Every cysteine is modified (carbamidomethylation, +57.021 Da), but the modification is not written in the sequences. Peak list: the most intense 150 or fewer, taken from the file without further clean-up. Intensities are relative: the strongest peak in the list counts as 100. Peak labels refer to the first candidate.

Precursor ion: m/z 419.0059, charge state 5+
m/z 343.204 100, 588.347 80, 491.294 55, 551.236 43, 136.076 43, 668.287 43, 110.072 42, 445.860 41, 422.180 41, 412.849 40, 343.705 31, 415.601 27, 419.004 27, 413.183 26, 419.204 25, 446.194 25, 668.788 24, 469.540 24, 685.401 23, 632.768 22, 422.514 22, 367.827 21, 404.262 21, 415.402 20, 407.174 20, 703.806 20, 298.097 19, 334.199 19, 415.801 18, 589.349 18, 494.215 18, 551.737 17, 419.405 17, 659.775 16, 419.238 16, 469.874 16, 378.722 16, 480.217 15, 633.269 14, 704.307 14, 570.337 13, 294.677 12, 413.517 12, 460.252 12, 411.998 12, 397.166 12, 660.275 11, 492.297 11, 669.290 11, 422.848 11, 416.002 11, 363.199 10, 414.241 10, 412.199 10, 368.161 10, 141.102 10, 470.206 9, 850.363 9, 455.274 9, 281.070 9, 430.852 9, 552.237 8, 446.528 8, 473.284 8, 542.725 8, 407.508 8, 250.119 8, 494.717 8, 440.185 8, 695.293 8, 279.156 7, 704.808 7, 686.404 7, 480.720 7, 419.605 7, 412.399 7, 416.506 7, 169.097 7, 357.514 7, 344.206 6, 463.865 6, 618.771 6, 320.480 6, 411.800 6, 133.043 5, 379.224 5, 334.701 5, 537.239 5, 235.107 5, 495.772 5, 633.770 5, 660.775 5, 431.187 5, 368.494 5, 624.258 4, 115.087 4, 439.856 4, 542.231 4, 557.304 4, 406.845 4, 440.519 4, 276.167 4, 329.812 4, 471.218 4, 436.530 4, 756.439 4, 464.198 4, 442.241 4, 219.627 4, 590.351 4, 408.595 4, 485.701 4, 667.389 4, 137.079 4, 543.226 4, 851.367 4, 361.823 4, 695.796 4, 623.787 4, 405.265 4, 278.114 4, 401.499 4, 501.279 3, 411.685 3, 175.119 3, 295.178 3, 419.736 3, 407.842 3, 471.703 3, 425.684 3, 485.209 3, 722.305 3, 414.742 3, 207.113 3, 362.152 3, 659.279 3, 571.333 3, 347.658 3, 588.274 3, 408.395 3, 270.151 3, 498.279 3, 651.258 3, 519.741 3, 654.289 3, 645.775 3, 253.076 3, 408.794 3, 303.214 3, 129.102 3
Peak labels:
ion	m/z
imm H	110.072
y1-H2O	129.102
a1	133.043
imm Y	136.076
imm Y M+1	137.079
internal AP-CO	141.102
internal AP	169.097
internal YA-CO	207.113
internal YA	235.107
internal NY-CO	250.119
internal NY	278.114
y5++	294.677
y5++ M+1	295.178
b2	298.097
y2	303.214
b8+++	329.812
y6-H2O++	334.199
y6-H2O++ M+1	334.701
y6++	343.204
y6++ M+1	343.705
y6++ M+2	344.206
b9+++	367.827
b9+++ M+1	368.161
b9+++ M+2	368.494
y7++	378.722
y7++ M+1	379.224
b3	397.166
y3	404.262
y3 M+1	405.265
y8++	414.241
y8++ M+1	414.742
parent-H2O^5	415.402
parent-NH3^5	415.601
parent-NH3^5 M+1	415.801
parent-NH3^5 M+2	416.002
parent^5	419.004
parent^5 M+1	419.204
parent^5 M+2	419.405
parent^5 M+3	419.605
b10+++	422.180
b10+++ M+1	422.514
b10+++ M+2	422.848
b7++	425.684
internal PSTR	442.241
b11+++	445.860
b11+++ M+1	446.194
b11+++ M+2	446.528
b12+++	469.540
b12+++ M+1	469.874
b12+++ M+2	470.206
y4-H2O	473.284
b8-H2O++	485.209
b8-NH3++	485.701
y4	491.294
y4 M+1	492.297
b8++	494.215
b8++ M+1	494.717
y9++	495.772
b9-H2O++	542.231
b9-NH3++	542.725
b9-NH3++ M+1	543.226
b9++	551.236
b9++ M+1	551.737
b9++ M+2	552.237
y5-H2O	570.337
y5	588.347
y5 M+1	589.349
y5 M+2	590.351
b10-NH3++	624.258
b10++	632.768
b10++ M+1	633.269
b10++ M+2	633.770
b11-H2O++	659.279
b11-NH3++	659.775
b11-NH3++ M+1	660.275
b11-NH3++ M+2	660.775
y6-H2O	667.389
b11++	668.287
b11++ M+1	668.788
b11++ M+2	669.290
y6	685.401
y6 M+1	686.404
b12-NH3++	695.293
b12-NH3++ M+1	695.796
b12++	703.806
b12++ M+1	704.307
b12++ M+2	704.808
b6	722.305
y7	756.439
b7	850.363
b7 M+1	851.367
Proposed sequence: CHVSTHQHNYAAPPSTRK (prob. 99%)
Mods: only the fixed ones | Formula: C88H135N31O27S | Matched intensity: 77% | Cleavages seen: 13 of 17 | Protein match: Myc proto-oncogene protein (MYC, P01106) | Species: Homo sapiens | Neutral mass: 2089.993 Da

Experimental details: The biological material was derived from Homo sapiens. Experimental condition: strain: U2OS; material: cells; method: Q Exactive HF; fraction: F6. Proteolytic enzyme: trypsin. Fragmentation type: HCD.